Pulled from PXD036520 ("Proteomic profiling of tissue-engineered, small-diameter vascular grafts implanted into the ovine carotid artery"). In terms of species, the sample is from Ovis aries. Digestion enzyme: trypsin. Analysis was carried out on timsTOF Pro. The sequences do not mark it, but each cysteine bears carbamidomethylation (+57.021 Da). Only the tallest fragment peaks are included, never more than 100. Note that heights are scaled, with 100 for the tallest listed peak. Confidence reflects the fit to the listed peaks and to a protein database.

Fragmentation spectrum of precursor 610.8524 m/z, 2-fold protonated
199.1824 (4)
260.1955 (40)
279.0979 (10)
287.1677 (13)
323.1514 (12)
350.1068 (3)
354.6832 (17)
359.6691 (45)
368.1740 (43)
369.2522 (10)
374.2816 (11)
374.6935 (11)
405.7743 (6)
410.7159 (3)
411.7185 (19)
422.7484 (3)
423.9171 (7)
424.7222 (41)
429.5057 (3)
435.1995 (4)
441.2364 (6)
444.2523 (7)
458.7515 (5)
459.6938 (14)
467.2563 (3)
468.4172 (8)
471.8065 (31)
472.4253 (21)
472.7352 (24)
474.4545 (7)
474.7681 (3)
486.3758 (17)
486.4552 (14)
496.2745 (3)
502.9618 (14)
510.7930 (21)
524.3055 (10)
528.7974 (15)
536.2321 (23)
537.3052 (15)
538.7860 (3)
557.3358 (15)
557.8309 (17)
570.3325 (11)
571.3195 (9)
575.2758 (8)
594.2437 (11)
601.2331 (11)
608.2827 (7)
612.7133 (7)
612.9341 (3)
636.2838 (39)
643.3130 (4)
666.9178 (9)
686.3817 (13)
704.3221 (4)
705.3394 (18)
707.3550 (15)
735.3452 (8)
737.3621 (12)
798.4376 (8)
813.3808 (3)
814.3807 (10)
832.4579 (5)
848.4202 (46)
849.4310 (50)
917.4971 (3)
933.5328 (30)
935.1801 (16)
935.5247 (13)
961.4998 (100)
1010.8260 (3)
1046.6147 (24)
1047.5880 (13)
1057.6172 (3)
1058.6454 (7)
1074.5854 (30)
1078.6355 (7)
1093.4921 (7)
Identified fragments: 260.1955 -> y2, 471.8065 -> y8^2+, 1057.6172 -> y9, 279.0979 -> b2, 435.1995 -> b3, 636.2838 -> b5, 735.3452 -> b6, 368.1740 -> b6^2+, 848.4202 -> b7, 424.7222 -> b7^2+, 961.4998 -> b8, 1074.5854 -> b9, 528.7974 -> b9-H2O^2+
First choice: YDRNSVLLIK
Est. probability: 99%
Formula: C55H93N15O16
Mass error: -1.8 ppm
Share of listed intensity explained: 35%
Neutral mass: 1219.690 Da